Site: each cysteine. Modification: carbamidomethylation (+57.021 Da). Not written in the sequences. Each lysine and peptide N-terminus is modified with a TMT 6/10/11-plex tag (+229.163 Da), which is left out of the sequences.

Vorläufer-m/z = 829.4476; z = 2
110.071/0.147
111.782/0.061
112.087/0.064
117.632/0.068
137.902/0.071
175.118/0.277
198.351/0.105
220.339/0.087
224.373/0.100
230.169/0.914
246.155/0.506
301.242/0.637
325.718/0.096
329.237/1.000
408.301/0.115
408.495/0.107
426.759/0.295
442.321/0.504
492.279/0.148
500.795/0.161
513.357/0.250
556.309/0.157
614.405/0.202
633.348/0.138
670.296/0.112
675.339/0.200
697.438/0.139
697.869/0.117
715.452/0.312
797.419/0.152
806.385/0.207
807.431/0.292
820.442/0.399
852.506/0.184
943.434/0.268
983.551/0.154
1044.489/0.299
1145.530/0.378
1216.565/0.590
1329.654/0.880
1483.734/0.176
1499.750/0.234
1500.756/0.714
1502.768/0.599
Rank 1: VLATTHMQATEAR
Confidence in the match: 0.99
Mods: only the fixed ones
Formula: C67[13C]4H121N20[15N]O22S
Calculated monoisotopic mass: 1656.8820 Da
Precursor error: -0.8 ppm
Explained intensity: 74%
Cleavages seen: 10 of 12
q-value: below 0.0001
Protein match: Aminopeptidase N (ANPEP, P79171)
Location: 205-217
Neutral mass: 1656.881 Da
Residues whose order the peaks leave open: A9-E11
What each peak is: y(1) (175.118); y(2) (246.155); y(6) (675.339); y(7) (806.385); y(8) (943.434); y(9) (1044.489); y(10) (1145.530); y(11) (1216.565); y(12) (1329.654); b(1) (329.237); b(2) (442.321); b(3) (513.357); b(4) (614.405); b(5) (715.452); b(6) (852.506); b(6)²⁺ (426.759); b(7) (983.551); b(7)²⁺ (492.279); b(8)²⁺ (556.309); b(5)-H2O (697.438); b(10)-H2O²⁺ (633.348); b(11)-H2O²⁺ (697.869); a(1) (301.242); precursor-H2O²⁺ (820.442); Imm-H (110.071); Imm-R-NH3 (112.087); intact tag (230.169)

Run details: The sample was obtained from Felis catus. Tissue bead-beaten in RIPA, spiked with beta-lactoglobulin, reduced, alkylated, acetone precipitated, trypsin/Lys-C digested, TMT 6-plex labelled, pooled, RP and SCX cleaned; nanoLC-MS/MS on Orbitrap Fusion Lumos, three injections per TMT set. The sample: material: kidney cortex. The protease here was trypsin. Spectrometer: Orbitrap Fusion Lumos.